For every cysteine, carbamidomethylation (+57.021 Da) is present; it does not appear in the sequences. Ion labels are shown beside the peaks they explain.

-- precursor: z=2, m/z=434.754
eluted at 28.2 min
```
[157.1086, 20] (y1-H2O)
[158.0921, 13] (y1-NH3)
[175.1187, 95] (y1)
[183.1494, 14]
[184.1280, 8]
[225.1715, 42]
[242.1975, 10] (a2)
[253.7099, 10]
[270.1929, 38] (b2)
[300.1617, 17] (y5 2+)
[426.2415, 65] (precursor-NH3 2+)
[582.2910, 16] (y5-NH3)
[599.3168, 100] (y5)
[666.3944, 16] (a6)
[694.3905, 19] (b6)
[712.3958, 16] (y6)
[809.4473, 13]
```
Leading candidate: RLPPTER
Match confidence: very high, 98%
PTMs: none; Calculated monoisotopic mass: 867.4926 Da; Explained intensity: 83%; Backbone bonds with an ion: 3 of 6; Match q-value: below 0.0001; Source protein: DnaJ domain protein (SPO2850, Q5LPJ8); Protein positions: 140-146

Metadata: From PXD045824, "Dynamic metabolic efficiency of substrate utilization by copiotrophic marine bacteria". Organisms in this study: Alteromonas macleodii and Ruegeria pomeroyi DSS-3. Sample conditions: strain: DSS-3; material: cells; medium: acetate. The proteins had been digested by trypsin. Instrument = Orbitrap Fusion.